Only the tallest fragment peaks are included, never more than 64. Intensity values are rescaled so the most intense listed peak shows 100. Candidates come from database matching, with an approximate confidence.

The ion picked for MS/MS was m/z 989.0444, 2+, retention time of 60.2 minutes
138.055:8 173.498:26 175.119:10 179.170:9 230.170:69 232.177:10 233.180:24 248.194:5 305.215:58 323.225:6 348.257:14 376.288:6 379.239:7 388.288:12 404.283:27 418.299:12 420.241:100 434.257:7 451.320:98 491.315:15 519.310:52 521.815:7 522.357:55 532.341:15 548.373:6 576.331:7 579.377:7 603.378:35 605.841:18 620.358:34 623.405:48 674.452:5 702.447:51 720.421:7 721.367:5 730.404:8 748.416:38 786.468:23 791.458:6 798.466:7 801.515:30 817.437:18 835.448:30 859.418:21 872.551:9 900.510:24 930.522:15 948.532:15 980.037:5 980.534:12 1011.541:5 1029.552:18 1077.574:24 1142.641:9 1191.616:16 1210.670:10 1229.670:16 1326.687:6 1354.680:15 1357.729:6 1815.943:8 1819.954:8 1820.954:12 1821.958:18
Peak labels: y1 +K[TMTpro] 451.320 | y2 +A 522.357 | y3 +T 623.405 | y4 +Y 786.468 | y5 +N 900.510 | y6 +E 1029.552 | y7 +L 1142.641 | y8 +S 1229.670 | y9 +Q 1357.729 | b1 +[TMTpro]-D 420.241 | b2 +V 519.310 | b3 +T 620.358 | b4 +Q 748.416 | b5 +S 835.448 | b6 +L 948.532 | b7 +E 1077.574 | b8 +N 1191.616 | b9 +Y 1354.680 | y6-H2O 1011.541 | b4-H2O 730.404 | b5-H2O 817.437 | b6-H2O 930.522 | a2 491.315 | a4 720.421 | a9 1326.687 | precursor-H2O²⁺ 980.037 | precursor-NH3²⁺ 980.534 | intact tag 305.215
Best match: [TMTpro]-DVTQSLENYTAK[TMTpro], probability 0.99
Modified residues: a TMTpro tag on the N-terminus and a TMTpro tag on K12; Chemical formula: C74[13C]14H143N17[15N]4O29; Monoisotopic mass: 1976.0712 Da; Mass error: +1.6 ppm; Cleavages seen: 11 of 11; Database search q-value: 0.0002; Observed mass: 1976.074 Da

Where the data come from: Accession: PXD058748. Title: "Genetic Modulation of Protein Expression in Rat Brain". Sample origin: Rattus norvegicus. Sample details: material: whole brain. Protease: trypsin. Instrument = Orbitrap Fusion; fragmentation = HCD.